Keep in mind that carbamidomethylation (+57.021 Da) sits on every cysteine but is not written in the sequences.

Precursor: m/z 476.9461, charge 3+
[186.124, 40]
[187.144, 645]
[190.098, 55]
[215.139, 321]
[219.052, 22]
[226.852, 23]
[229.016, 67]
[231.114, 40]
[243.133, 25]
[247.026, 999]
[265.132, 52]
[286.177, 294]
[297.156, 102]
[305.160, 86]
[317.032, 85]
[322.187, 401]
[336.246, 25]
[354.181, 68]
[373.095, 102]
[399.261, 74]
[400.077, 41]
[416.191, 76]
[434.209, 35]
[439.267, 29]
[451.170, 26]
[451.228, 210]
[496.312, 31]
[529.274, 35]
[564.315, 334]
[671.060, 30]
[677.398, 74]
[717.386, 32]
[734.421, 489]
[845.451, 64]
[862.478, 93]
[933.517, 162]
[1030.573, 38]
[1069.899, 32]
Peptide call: TIALPAQGLIEFR [very high]
Modified residues: none; Elemental formula: C66H109N17O18; Backbone bonds with an ion: 10 of 12; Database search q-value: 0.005; Neutral mass: 1427.816 Da; Specificity: one end was not made by the enzyme
Explained peaks: 187.14 (a2), 215.14 (b2), 243.13 (int IE), 286.18 (b3), 297.16 (int PAQ), 305.16 (y2-NH3), 322.19 (y2), 399.26 (b4), 434.21 (y3-NH3), 451.23 (y3), 496.31 (b5), 564.32 (y4), 677.40 (y5), 734.42 (y6), 845.45 (y7-NH3), 862.48 (y7), 933.52 (y8), 1030.57 (y9)

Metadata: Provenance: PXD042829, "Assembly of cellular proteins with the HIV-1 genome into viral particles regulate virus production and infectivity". This sample is of Homo sapiens origin. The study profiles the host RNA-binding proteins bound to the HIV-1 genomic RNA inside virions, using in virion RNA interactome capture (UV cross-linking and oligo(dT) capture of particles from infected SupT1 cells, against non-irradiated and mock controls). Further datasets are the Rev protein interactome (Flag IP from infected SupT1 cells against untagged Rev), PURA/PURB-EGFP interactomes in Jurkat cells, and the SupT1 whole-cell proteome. Sample details: strain: Jurkat Flp-In T-REx; material: GFP-trap immunoprecipitate from cell lysate. The digest was prepared with trypsin. These spectra were measured on Q Exactive. Fragment m/z values are singly charged equivalents where a charge could be assigned, and as recorded otherwise.